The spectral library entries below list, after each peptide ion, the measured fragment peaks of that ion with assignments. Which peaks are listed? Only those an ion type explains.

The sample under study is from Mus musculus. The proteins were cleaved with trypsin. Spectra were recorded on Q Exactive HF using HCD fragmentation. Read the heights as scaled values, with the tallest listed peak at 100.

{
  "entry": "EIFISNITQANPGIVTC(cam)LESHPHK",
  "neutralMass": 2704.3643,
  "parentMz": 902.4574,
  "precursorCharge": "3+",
  "mz_array": [120.081,155.081,183.113,200.102,200.139,201.123,202.082,212.103,215.138,225.123,228.133,230.113,233.164,235.119,243.133,261.159,268.164,283.140,284.169,301.149,314.143,315.166,348.191,372.191,381.221,390.201,414.235,415.189,416.209,485.276,500.271,518.280,572.299,605.310,734.350,737.877,794.891,830.413,847.443,885.940,936.461,944.959,1007.477,1100.536,1108.514,1207.585,1320.659,1377.680,1456.747,1474.742,1588.780,1659.811],
  "intensity_array": [98.7,13.0,3.8,8.5,9.7,10.1,23.1,7.1,98.7,10.8,4.1,30.5,33.0,18.3,100.0,21.0,13.7,9.9,10.3,20.5,7.0,16.4,8.6,27.2,36.3,50.1,9.7,14.7,8.1,10.1,4.0,4.0,4.5,15.5,11.4,26.1,8.7,9.0,8.3,6.7,3.8,13.1,14.9,9.8,45.7,42.5,7.3,13.1,4.3,79.9,14.3,12.1],
  "annotation": ["imm(F)","int. PG","int. IS-H2O","int. QA","int. NI-CO","int. IS","int. SN","int. NP","a2+","b2-H2O+","int. NI","int. TQ","int. IF-CO","int. HP","b2+","int. IF","int. PGI","int. ANP","y2+","int. TQA","int. QAN","int. ISN","int. FIS","b3-H2O+","y3+","b3+","int. ITQA","int. TQAN","int. SNIT","b4-H2O+","y4-H2O+","y4+","b5-H2O+","y5+","y6+","y13++","y14++","y15++","y7+","y16-NH3++","y17-NH3++","y17++","y8+","b10-NH3+","y9+","y10+","y11+","y12+","y13-H2O+","y13+","y14+","y15+"]
}
Confidence: 0.99

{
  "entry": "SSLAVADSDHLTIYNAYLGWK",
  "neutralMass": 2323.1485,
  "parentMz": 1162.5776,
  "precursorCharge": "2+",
  "mz_array": [129.102,130.086,136.075,147.112,159.091,171.112,173.128,175.071,185.128,201.123,216.112,242.147,244.106,270.144,272.159,278.112,288.154,316.164,331.195,333.191,341.180,349.149,359.191,390.212,430.267,440.246,458.261,503.296,666.361,737.392,829.896,851.436,933.959,983.445,1014.503,1019.008,1096.519,1127.581,1153.555,1179.569,1197.564,1228.633,1292.643,1310.658,1341.719,1473.715,1478.758,1587.745,1593.789,1658.801,1680.807,1795.832,1821.855,1849.847,1866.896,1934.919,1965.959],
  "intensity_array": [30.7,18.8,41.2,49.8,62.6,9.9,14.1,8.5,8.3,15.6,4.4,4.7,11.0,62.2,10.6,7.6,64.6,11.3,10.6,39.8,21.9,12.8,100.0,92.9,8.4,13.6,23.1,53.1,24.0,16.5,8.3,20.4,7.5,32.5,34.1,7.9,25.8,14.2,10.2,15.0,22.2,40.1,19.3,19.2,17.4,12.6,17.2,9.1,8.4,16.8,9.6,12.5,9.1,3.9,22.3,8.7,5.0],
  "annotation": ["y1-H2O+","y1-NH3+","imm(Y)","y1+","imm(W)","int. AV","int. SL-CO","b2+","int. LA","int. SL","int. GW-CO","int. AVA","int. GW","b3-H2O+","int. SLA","int. YN","b3+","y2-NH3+","a4+","y2+","b4-H2O+","int. YNA","b4+","y3+","a5+","b5-H2O+","b5+","y4+","y5+","y6+","b16++","y7+","y16++","b10+","y8+","y18++","b11+","y9+","precursor-H2O++","b12-H2O+","b12+","y10+","b13-H2O+","b13+","y11+","b14+","y12+","b15+","y13+","b16+","y14+","y15+","b17+","y16-NH3+","y16+","b18+","y17+"]
}
Confidence: 0.99